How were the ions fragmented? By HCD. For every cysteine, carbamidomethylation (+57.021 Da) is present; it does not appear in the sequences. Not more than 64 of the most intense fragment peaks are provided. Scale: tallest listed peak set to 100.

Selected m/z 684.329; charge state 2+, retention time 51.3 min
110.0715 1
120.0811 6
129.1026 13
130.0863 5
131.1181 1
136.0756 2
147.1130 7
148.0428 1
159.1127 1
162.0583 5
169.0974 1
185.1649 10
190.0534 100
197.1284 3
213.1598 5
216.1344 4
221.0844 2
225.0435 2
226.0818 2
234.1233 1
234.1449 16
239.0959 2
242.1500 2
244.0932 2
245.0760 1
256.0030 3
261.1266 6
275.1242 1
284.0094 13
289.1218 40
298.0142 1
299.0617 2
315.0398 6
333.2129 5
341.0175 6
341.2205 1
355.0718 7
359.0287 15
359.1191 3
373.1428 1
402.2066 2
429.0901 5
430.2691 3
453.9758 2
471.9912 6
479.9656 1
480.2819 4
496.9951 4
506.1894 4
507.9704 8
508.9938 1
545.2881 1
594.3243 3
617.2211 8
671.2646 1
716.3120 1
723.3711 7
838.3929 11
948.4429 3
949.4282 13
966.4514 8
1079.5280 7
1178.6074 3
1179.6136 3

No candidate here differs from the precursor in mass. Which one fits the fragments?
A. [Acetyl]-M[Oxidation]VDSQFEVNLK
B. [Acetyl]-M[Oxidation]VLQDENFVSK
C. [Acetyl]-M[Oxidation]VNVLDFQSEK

B: [Acetyl]-M[Oxidation]VLQDENFVSK. Match counts for b and y ions: 5 for A, 13 for B and 5 for C.

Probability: 99%
Annotation: y1 +K (147.1130), y2 +S (234.1449), y3 +V (333.2129), y4 +F (480.2819), y5 +N (594.3243), y6 +E (723.3711), y7 +D (838.3929), y8 +Q (966.4514), y9 +L (1079.5280), y10 +V (1178.6074), b1 +[Acetyl]-M[Oxidation] (190.0534), b2 +V (289.1218), b3 +L (402.2066), y1-18 (129.1026), y1-17 (130.0863), y2-18 (216.1344), y8-18 (948.4429), y8-17 (949.4282), a1 (162.0583), a2 (261.1266), int VL-28 (185.1649), int VL (213.1598), int LQ (242.1500), int QD (244.0932), int DE (245.0760), int VLQ (341.2205), int DEN (359.1191), int DENF (506.1894), imm F (120.0811), y10 13C (1179.6136)